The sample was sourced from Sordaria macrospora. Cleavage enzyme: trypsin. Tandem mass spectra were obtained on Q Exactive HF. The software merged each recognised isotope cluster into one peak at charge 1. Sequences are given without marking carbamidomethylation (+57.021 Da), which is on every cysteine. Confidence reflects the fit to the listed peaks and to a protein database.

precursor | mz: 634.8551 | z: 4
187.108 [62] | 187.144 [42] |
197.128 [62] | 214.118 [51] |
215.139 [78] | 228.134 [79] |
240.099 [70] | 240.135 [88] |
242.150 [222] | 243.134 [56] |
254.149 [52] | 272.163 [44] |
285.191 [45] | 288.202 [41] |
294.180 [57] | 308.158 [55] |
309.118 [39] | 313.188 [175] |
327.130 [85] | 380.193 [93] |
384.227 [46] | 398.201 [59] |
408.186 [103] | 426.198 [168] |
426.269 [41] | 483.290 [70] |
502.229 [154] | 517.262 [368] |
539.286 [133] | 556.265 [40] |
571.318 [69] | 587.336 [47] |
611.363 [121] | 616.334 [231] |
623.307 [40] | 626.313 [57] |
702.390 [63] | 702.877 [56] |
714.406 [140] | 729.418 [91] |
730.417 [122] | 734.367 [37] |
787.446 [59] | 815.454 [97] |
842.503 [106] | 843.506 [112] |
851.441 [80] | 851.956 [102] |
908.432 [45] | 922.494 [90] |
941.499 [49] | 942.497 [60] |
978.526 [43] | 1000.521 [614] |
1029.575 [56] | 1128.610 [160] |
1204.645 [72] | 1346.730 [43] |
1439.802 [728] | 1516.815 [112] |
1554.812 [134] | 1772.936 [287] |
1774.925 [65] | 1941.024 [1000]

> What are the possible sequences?
VAAAIGLPAAFDPTIKPYEPNKPR
Estimated probability: 99%

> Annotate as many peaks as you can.
int(TI-CO) 187.144
int(TI-H2O) 197.128
int(AAA) 214.118
int(TI) 215.139
int(PAA) 240.135
b3 242.150
a4 285.191
b4 313.188
b5 426.269
b6 483.290
int(PAAFD) 502.229
y5 611.363
y16++ 922.494
y8 1000.521
y9 1128.610
y12 1439.802
y15 1772.936
y17 1941.024

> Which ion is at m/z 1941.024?
mz=1941.024; ion=y17; description=the last 17 residues (PAAFDPTIKPYEPNKPR), charge 1+

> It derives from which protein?
UspA domain-containing protein (SMACR_00096, A0A8S8ZVQ5), residues 242 to 265.

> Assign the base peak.
That peak, m/z 1941.024, is y17: the last 17 residues (PAAFDPTIKPYEPNKPR), charge 1+.